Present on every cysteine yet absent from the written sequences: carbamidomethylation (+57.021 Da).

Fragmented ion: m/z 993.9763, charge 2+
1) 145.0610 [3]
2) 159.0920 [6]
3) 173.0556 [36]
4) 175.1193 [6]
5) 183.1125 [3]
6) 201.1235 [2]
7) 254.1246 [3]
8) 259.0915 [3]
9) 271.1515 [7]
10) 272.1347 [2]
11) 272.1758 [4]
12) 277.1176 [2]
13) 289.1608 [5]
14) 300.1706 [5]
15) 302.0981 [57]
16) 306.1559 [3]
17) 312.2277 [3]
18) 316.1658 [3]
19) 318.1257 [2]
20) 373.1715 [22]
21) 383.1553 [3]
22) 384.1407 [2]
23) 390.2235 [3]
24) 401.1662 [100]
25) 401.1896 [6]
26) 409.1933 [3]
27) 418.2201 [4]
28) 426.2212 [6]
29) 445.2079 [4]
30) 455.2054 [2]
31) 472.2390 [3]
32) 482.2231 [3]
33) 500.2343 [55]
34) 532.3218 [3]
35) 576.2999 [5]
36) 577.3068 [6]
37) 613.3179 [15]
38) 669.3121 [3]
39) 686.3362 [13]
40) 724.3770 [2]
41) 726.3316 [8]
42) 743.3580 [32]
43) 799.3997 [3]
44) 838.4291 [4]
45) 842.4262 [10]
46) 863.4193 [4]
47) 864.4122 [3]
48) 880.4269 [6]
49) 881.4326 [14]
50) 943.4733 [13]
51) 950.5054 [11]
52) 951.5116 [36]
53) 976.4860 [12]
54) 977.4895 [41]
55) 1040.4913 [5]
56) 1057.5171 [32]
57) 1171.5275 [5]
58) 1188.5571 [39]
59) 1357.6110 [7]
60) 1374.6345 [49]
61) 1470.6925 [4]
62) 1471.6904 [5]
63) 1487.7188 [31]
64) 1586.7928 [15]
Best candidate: [Carbamyl]-EEVVLWMNTVGPYHNR
Certainty: confident, 99%
Elemental formula: C88H131N25O26S; Precursor error: -1.9 ppm; Matched intensity: 77%; Source protein: Transmembrane 9 superfamily member 3 (TM9SF3, Q9HD45); Residues: 39-54; Neutral mass: 1985.938 Da
Ions assigned: [(401.1662, "b3"), (302.0981, "b2"), (500.2343, "b4"), (1374.6345, "y11"), (1188.5571, "y10"), (173.0556, "b1"), (743.3580, "y6"), (1057.5171, "y9"), (1487.7188, "y12"), (373.1715, "a3"), (1586.7928, "y13"), (613.3179, "b5"), (686.3362, "y5"), (943.4733, "y8"), (842.4262, "y7"), (726.3316, "y6-NH3"), (1357.6110, "y11-NH3"), (271.1515, "y2-H2O"), (426.2212, "y3"), (159.0920, "immonium W"), (175.1193, "y1"), (300.1706, "internal LW"), (289.1608, "y2"), (1471.6904, "y12-NH3 M+1"), (1040.4913, "y9-NH3"), (1171.5275, "y10-NH3"), (272.1758, "internal LW-CO"), (1470.6925, "y12-NH3"), (799.3997, "b6"), (145.0610, "a1"), (383.1553, "b3-H2O"), (669.3121, "y5-NH3"), (409.1933, "y3-NH3"), (312.2277, "internal VVL"), (472.2390, "y8++"), (183.1125, "internal TV-H2O"), (482.2231, "b4-H2O"), (201.1235, "internal TV"), (455.2054, "internal GPYH"), (318.1257, "internal WM"), (272.1347, "y2-NH3")]

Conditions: Material from Homo sapiens was analysed. Protein cleavage by trypsin. Acquired with HCD fragmentation.